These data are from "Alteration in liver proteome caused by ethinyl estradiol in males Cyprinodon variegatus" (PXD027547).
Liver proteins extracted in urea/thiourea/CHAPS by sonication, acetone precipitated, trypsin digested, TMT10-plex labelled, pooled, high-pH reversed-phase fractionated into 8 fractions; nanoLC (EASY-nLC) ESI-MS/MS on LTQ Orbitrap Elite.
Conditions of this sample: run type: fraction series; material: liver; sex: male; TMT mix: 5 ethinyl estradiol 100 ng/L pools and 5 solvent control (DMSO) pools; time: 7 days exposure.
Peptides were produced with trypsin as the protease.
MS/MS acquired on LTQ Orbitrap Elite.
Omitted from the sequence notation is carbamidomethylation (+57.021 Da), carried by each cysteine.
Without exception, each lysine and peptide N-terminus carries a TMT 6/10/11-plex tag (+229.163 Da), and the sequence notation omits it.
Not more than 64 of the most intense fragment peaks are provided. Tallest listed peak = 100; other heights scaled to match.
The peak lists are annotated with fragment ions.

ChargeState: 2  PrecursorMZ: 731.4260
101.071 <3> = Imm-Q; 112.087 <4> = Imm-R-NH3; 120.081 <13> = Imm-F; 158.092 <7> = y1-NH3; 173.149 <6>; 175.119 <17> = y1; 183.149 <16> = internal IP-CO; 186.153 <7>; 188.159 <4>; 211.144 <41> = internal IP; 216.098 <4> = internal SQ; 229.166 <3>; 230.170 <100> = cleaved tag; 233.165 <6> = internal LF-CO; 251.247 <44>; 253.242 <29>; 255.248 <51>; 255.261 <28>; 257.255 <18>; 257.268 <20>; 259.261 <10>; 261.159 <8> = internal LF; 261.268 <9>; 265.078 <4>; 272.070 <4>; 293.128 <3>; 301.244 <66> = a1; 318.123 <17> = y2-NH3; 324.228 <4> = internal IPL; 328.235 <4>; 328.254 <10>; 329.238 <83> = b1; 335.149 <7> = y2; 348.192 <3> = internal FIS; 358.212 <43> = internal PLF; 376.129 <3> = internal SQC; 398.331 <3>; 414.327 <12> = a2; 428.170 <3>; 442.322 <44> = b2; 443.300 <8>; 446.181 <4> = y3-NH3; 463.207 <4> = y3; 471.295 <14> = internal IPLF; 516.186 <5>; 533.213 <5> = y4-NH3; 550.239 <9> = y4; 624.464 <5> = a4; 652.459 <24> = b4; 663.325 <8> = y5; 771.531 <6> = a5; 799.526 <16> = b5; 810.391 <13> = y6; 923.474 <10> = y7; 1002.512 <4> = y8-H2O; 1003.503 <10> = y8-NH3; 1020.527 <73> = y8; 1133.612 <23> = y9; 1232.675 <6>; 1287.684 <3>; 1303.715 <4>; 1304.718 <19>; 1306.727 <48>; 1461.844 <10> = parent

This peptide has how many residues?
10 residues.

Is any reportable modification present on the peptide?
No, there is none to report.

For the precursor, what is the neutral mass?
Applying (m/z − 1.00728) × 2 yields 1460.837 Da.

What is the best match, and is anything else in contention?
VIPLFISQCR
How sure: 99%

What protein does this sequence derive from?
Alcohol dehydrogenase 1 (A0A3Q2D7Y6), residues 91 to 100 (not unique: other genes encoding it, 1).

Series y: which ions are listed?
y1, y2, y3, y4, y5, y6, y7, y8 and y9.

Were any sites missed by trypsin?
No site was missed.